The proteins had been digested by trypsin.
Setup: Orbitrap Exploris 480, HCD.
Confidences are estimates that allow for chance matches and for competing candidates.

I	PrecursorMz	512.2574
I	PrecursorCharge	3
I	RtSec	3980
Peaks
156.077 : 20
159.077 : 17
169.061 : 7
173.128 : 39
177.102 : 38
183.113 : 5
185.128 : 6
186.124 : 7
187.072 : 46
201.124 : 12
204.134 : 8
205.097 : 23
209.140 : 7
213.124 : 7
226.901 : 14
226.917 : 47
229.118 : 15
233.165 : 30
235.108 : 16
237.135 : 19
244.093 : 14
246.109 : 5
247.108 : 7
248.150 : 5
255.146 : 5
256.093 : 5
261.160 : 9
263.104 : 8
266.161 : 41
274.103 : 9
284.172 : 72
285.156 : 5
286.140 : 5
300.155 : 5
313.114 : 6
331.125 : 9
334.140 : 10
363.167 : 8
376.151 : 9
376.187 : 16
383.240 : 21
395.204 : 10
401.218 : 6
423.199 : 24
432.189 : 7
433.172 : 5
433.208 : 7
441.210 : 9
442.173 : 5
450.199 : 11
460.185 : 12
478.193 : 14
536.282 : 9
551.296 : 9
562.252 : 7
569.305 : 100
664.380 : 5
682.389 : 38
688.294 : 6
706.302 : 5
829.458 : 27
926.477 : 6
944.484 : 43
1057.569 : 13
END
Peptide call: SGEGFIDFIGQ[Deamidated]VHK
Chance of being right: 98%
Modified residues: deamidation on Q11 | Chemical formula: C70H103N17O22 | Precursor mass error: +2.6 ppm | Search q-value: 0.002 | Residues whose order the peaks leave open: S1-E3, G10-Q11, H13-K14
Peak assignments: int(GEG) at 244.093; a3 at 246.109; b3-H2O at 256.093; y2-H2O at 266.161; b3 at 274.103; y2 at 284.172; y5(2+) at 285.156; int(GQ[Deamidated]V) at 286.140; int(IGQ[Deamidated]) at 300.155; b4-H2O at 313.114; b4 at 331.125; int(EGF) at 334.140; int(FID) at 376.187; y3 at 383.240; int(GQ[Deamidated]VH) at 423.199; int(GFID) at 433.208; a5 at 450.199; b5-H2O at 460.185; b5 at 478.193; y5 at 569.305; y6 at 682.389; b7-H2O at 688.294; b7 at 706.302; y7 at 829.458; y8-H2O at 926.477; y8 at 944.484; y9 at 1057.569